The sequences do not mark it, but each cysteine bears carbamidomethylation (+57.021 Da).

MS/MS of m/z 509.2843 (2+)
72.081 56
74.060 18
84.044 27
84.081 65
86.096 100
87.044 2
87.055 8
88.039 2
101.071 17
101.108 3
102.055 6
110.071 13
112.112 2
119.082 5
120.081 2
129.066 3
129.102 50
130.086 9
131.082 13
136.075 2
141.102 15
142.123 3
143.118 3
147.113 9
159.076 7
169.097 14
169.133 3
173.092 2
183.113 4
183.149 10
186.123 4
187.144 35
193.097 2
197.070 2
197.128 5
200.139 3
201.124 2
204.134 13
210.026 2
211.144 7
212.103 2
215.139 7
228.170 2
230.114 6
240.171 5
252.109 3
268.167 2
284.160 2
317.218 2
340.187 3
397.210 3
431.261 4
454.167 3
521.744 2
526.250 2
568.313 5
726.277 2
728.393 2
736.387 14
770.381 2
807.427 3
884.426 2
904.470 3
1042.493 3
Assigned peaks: y1 147.113; y3 397.210; y4 526.250; y6 736.387; y7 807.427; y8 904.470; b2 211.144; y1-H2O 129.102; y1-NH3 130.086; a2 183.149; internal PLE 340.187; imm. E-H2O 84.044; imm. K-NH3 84.081; imm. L/I 86.096; imm. K 101.108; imm. E 102.055; imm. Y 136.075
Best hit: IPAPLEYSK
Confidence: 99%
Monoisotopic mass: 1016.5542 Da; Precursor error: -0.2 ppm; Explained intensity: 50%; Protein: tRNA (guanine-N(1)-)-methyltransferase (trmD, O25766); Residues: 190-198; Species: Helicobacter pylori; Observed mass: 1016.554 Da; Residues the ladder does not order: P4-L5, Y7-S8

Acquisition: Experimental condition: organism: Helicobacter pylori. Digestion: trypsin.